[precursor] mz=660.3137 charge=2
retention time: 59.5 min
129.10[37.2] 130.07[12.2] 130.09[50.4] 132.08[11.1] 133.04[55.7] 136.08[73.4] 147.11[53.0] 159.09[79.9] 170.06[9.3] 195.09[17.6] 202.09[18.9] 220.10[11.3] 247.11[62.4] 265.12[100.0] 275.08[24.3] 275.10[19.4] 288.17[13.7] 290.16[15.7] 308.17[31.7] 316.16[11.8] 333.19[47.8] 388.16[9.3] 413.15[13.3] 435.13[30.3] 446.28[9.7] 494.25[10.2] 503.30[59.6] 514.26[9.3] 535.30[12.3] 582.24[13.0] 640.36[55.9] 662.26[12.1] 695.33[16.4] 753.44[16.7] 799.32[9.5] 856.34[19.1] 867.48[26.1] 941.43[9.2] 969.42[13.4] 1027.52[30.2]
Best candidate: EYC(cam)NLHGLWK (confidence 99%)
Modified residues: carbamidomethylation on C3
Mass error: +0.0 ppm
Backbone bonds with an ion: 8 of 9
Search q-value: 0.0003
Measured neutral mass: 1318.613 Da
Order not shown by the fragments: E1-Y2
Fragment annotation:
129.10 y1-H2O
130.09 y1-NH3
133.04 immonium C(cam)
136.08 immonium Y
147.11 y1
159.09 immonium W
195.09 internal HG
265.12 a2
275.08 internal C(cam)N
275.10 b2-H2O
308.17 internal LHG
316.16 y2-NH3
333.19 y2
388.16 internal C(cam)NL
435.13 b3-H2O
446.28 y3
494.25 internal HGLW
503.30 y4
514.26 y8 2+
640.36 y5
662.26 b5-H2O
753.44 y6
799.32 b6-H2O
856.34 b7-H2O
867.48 y7
969.42 b8-H2O
1027.52 y8

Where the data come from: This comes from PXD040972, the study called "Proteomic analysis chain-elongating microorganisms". Conditions of this sample: organism: Clostridium kluyveri-dominated enrichment culture; material: cell pellet; medium: mineral medium. Digest: trypsin. Acquired on Q Exactive with HCD.